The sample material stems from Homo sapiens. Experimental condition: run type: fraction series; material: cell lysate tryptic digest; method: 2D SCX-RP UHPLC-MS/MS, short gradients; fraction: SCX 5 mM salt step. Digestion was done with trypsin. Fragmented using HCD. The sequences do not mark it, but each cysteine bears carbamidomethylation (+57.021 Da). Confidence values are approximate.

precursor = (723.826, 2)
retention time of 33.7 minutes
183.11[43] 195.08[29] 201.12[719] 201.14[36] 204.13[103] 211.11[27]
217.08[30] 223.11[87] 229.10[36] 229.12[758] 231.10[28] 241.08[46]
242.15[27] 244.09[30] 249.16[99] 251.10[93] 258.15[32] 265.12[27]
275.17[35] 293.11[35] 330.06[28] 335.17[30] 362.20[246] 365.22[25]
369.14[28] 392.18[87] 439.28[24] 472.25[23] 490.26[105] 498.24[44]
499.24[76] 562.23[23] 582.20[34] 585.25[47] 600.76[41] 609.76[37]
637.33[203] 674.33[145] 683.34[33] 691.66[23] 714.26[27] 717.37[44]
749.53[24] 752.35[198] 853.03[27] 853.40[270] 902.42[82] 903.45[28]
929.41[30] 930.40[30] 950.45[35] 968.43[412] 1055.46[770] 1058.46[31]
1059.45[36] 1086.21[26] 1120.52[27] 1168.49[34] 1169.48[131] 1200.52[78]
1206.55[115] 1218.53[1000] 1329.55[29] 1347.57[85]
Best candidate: VEYSDTDFQSQK (confidence 0.99)
Monoisotopic mass: 1445.6311 Da
Intensity explained: 75%
Bonds covered: 10 of 11
From protein: Breast cancer type 2 susceptibility protein (BRCA2, P51587)
Position in protein: 746-757
Taxon: Homo sapiens
Residues whose order the peaks leave open: Q11-K12
Annotated peaks: 275.17 (y2), 362.20 (y3), 490.26 (y4), 637.33 (y5), 752.35 (y6), 853.40 (y7), 968.43 (y8), 1055.46 (y9), 1218.53 (y10), 609.76 (y10^2+), 1347.57 (y11), 229.12 (b2), 392.18 (b3), 258.15 (y2-NH3), 472.25 (y4-H2O), 1200.52 (y10-H2O), 600.76 (y10-H2O^2+), 1329.55 (y11-H2O), 211.11 (b2-H2O), 201.12 (a2), 217.08 (internal DT), 223.11 (internal YS-CO), 251.10 (internal YS), 265.12 (internal EY-CO), 293.11 (internal EY)